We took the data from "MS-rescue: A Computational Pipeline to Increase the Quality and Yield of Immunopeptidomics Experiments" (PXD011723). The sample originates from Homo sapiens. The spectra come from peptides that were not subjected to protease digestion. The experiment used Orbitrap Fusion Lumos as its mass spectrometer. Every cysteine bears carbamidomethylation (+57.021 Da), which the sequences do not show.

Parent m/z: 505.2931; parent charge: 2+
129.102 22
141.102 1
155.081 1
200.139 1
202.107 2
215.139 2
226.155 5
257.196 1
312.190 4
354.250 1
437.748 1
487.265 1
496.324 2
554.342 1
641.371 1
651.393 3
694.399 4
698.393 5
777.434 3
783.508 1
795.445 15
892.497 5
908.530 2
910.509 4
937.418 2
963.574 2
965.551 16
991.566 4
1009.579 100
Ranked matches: {"TPRKASGPPV": "99%"}
Molecular formula: C44H76N14O13 | Precursor error: +0.0 ppm | Intensity explained: 65% | Protein match: Histone H1.2 (H1-2, P16403) | Position in protein: 31-40 | Organism: Homo sapiens | Measured neutral mass: 1008.572 Da
Peak identities:
mz,ion
215.139,y2
312.190,y3
908.530,y9
554.342,b5
641.371,b6
698.393,b7
795.445,b8
892.497,b9
777.434,b8-18
437.748,b9-18^2+
1009.579,precursor